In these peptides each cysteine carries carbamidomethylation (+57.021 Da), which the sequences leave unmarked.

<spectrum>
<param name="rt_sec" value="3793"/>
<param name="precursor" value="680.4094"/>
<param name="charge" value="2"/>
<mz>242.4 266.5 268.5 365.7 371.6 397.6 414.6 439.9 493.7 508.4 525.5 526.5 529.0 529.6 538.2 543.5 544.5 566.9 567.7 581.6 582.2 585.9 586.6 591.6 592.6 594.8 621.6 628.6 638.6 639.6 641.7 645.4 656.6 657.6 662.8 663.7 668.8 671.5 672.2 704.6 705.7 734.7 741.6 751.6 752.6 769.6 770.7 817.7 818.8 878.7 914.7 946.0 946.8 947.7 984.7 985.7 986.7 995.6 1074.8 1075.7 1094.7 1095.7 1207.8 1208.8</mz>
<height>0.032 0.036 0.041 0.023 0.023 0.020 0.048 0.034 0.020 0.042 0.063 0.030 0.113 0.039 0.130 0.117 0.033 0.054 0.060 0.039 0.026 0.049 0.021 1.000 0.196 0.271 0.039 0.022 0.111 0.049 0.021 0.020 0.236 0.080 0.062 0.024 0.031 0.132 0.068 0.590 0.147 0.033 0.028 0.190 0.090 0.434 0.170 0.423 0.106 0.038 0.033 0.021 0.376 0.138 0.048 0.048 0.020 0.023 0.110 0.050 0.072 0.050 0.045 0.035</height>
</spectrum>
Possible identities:
1. ATLQEILPEVLK[+6.0201]	firm
Formula: C56[13C]6H108N14O19
Matched intensity: 83%
Backbone bonds with an ion: 9 of 11
Species: Homo sapiens
Observed mass: 1358.804 Da
Stretches of unproven order: A1-T2, P8-E9
Fragment matches: y2 +LK[+6.0201] = 266.5, y5 +PEV = 591.6, y6 +L = 704.6, y7 +I = 817.7, y8 +E = 946.8, y9 +Q = 1074.8, y9^2+ = 538.2, y10^2+ +L = 594.8, b5 = 543.5, b6 +I = 656.6, b7 +L = 769.6, b9 +PE = 995.6, b10 +V = 1094.7, b11 +L = 1207.8, y9-H2O^2+ = 529.0, b3-H2O = 268.5, b5-H2O = 525.5, b6-H2O = 638.6, b7-H2O = 751.6, a7 = 741.6, p-H2O^2+ = 671.5, b5 13C = 544.5, y5 13C = 592.6, b6 13C = 657.6, y6 13C = 705.7, b7-H2O 13C = 752.6, b7 13C = 770.7, y7 13C = 818.8, y8 13C = 947.7, y9 13C = 1075.7, b10 13C = 1095.7, b11 13C = 1208.8

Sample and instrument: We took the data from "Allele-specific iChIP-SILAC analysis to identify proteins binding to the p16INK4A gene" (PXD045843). Derived from Homo sapiens. Experimental condition: strain: HCT116; material: cells; treatment: anti-FLAG immunoprecipitation (iChIP of p16INK4A locus). Enzyme used for proteolysis: trypsin. How were the spectra acquired? On LTQ Orbitrap Velos, using CID. Fragments were measured at unit resolution, so match them within 0.5 m/z.